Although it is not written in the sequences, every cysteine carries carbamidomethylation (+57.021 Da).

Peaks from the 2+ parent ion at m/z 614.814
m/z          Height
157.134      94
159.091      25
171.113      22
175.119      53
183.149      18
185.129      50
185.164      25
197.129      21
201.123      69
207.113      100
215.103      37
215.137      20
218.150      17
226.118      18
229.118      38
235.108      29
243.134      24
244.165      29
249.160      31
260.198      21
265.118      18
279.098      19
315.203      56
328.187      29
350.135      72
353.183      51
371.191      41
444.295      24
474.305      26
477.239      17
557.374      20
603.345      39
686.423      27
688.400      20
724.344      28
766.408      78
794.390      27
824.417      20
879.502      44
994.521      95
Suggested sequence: AYDIYESVIR
Certainty: very high, 99%
PTMs: none
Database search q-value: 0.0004
From protein: Ribonuclease R (rnr, O67834)
Residues: 347-356
Protein's organism: Aquifex aeolicus
Residues the ladder does not order: A1-Y2, S7-I9
Peak annotations: 175.119 [y1], 207.113 [a2], 235.108 [b2], 350.135 [b3], 474.305 [y4], 603.345 [y5], 766.408 [y6], 879.502 [y7], 994.521 [y8]

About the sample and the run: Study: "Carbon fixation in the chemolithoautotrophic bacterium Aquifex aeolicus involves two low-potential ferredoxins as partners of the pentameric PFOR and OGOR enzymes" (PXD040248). The biological material was derived from Aquifex aeolicus. Sample details: strain: VF5; material: cells; medium: SME mineral medium with thiosulfate under H2/CO2; time: late exponential phase; extract: total protein extract (5% SDS), S-Trap digestion. Protease used: trypsin. MS instrument: Q Exactive | fragmentation: HCD.